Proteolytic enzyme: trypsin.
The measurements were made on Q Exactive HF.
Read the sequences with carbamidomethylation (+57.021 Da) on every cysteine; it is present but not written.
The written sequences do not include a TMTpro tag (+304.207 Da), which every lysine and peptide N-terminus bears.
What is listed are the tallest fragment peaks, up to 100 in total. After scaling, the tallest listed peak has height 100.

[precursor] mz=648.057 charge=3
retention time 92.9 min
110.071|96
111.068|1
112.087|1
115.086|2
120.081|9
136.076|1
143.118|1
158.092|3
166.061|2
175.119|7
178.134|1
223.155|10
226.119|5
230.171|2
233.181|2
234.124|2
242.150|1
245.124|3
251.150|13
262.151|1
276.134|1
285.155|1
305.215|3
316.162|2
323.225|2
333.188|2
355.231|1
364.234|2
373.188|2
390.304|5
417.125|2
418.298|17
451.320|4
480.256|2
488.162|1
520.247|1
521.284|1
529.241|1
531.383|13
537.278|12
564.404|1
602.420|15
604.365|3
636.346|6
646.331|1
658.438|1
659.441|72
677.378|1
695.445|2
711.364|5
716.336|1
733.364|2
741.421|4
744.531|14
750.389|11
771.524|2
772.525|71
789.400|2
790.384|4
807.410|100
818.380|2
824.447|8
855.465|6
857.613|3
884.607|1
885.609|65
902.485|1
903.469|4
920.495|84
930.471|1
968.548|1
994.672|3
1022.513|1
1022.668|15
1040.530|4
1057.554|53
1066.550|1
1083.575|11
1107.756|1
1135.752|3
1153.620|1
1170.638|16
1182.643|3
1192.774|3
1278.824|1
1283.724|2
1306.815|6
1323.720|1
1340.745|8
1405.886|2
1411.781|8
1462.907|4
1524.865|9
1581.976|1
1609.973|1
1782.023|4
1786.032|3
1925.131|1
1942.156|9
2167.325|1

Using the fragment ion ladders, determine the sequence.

The precursor at m/z 648.057, charge 3+, has a neutral mass of 1941.149 Da.

Series: y; read from: C-terminus; start: water plus a proton (19.018):
y1 175.119: +156.101 = R
y2 262.151: +87.032 = S
y3 333.188: +71.037 = A
y4 480.256: +147.068 = F
y5 537.278: +57.022 = G
y6 636.346: +99.068 = V
y7 750.389: +114.043 = N
y8 807.410: +57.021 = G
y9 920.495: +113.085 = L/I
y10 1057.554: +137.059 = H
y11 1170.638: +113.084 = L/I
y12 1283.724: +113.086 = L/I
y13 1340.745: +57.021 = G
y14 1411.781: +71.036 = A
y15 1524.865: +113.084 = L/I
Step from the last y ion to MH+: 417.29 = L/I with the terminal +304.21

Here is the b series, read from the N-terminus and starting from a proton (1.007):
b1 418.298: +417.291 = L/I with the terminal +304.21
b2 531.383: +113.085 = L/I
b3 602.420: +71.037 = A
b4 659.441: +57.021 = G
b5 772.525: +113.084 = L/I
b6 885.609: +113.084 = L/I
b7 1022.668: +137.059 = H
b8 1135.752: +113.084 = L/I
b9 1192.774: +57.022 = G
b10 1306.815: +114.041 = N
b11 1405.886: +99.071 = V
b12 1462.907: +57.021 = G
b13 1609.973: +147.066 = F
Delta mass, final b ion to full peptide (MH+ minus water): 314.17 = an unresolved gap

We match the spectrum to ILAGILHLGNVGFASR, calculated mass 1941.148 Da. These steps cannot tell L from I.

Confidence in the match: 99%
Peak identities:
imm(H) 110.07
imm(R-NH3) 112.09
imm(F) 120.08
y1-NH3 158.09
y1 175.12
internal-LH-CO 223.16
internal-LAG 242.15
y2-NH3 245.12
internal-LH 251.15
y2 262.15
internal-GFA 276.13
internal-LGN 285.16
whole tag 305.22
y3-NH3 316.16
y3 333.19
internal-LAGI 355.23
internal-ILH 364.23
a1 390.30
b1 418.30
y4 480.26
y5-NH3 520.25
b2 531.38
y5 537.28
b3 602.42
y6 636.35
b4 659.44
y7-NH3 733.36
a5 744.53
y7 750.39
b5 772.53
y8-H2O 789.40
y8-NH3 790.38
y8 807.41
a6 857.61
b6 885.61
y9-H2O 902.49
y9-NH3 903.47
y9 920.50
a7 994.67
b7 1022.67
y10-NH3 1040.53
y10 1057.55
a8 1107.76
b8 1135.75
y11-NH3 1153.62
y11 1170.64
b9 1192.77
a10 1278.82
y12 1283.72
b10 1306.82
y13-NH3 1323.72
y13 1340.75
b11 1405.89
y14 1411.78
b12 1462.91
y15 1524.87
a13 1581.98
b13 1609.97
precursor 1942.16